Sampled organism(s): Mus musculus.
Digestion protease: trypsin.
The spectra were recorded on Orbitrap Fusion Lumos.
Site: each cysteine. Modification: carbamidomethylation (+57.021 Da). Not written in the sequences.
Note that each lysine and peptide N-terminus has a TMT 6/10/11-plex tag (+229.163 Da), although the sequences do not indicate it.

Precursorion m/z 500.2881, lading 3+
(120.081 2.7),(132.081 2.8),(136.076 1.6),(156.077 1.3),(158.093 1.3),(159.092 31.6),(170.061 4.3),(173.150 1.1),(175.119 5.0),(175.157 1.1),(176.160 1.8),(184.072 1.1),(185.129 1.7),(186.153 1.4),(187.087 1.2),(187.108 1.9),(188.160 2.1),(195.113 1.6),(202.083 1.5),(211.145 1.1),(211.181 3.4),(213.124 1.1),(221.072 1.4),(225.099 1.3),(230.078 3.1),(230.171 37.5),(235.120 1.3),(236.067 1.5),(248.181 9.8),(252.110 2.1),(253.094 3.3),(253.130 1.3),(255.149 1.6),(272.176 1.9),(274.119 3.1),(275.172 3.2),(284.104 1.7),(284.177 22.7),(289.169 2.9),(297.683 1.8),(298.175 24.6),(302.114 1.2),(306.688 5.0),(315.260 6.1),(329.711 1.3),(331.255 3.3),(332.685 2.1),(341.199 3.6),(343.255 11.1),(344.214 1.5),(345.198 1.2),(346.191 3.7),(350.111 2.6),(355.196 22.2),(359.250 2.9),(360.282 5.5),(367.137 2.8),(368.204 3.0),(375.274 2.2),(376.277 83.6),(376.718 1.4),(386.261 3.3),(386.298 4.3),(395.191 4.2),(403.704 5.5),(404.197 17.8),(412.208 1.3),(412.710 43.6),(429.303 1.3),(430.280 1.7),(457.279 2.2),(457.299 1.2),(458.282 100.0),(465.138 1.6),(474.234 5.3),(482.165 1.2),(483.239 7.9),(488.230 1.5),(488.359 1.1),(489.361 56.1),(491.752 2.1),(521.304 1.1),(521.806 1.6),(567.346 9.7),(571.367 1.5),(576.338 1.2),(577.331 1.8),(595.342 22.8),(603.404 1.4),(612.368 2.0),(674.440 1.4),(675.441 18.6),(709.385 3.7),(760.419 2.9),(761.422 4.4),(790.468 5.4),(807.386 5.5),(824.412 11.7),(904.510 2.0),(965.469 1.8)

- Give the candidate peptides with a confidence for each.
  LN(deam)HNDWIK, 99%

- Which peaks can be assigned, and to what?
  159.092 imm W, 202.083 int. ND-CO, 225.099 int. N(deam)H-CO, 230.078 int. ND, 230.171 whole tag, 252.110 int. HN, 253.094 int. N(deam)H, 274.119 int. DW-CO, 289.169 b3-H2O^2+, 298.175 b3^2+, 302.114 int. DW, 315.260 a1, 329.711 y3-NH3^2+, 343.255 b1, 346.191 b4-H2O^2+, 355.196 b4^2+, 359.250 y1-NH3, 367.137 int. N(deam)HN, 376.277 y1, 403.704 b5-H2O^2+, 404.197 b5-NH3^2+, 412.710 b5^2+, 458.282 b2, 482.165 int. N(deam)HND, 489.361 y2, 567.346 a3, 577.331 b3-H2O, 595.342 b3, 675.441 y3, 709.385 b4, 790.468 y4, 807.386 b5-NH3, 824.412 b5, 904.510 y5

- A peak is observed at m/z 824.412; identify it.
  That's b5 at m/z 824.412, in other words the first 5 residues (LNHND), charge 1+.

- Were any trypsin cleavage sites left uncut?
  No missed sites.

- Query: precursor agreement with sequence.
  Computed m/z 500.2855, giving +5.3 ppm error.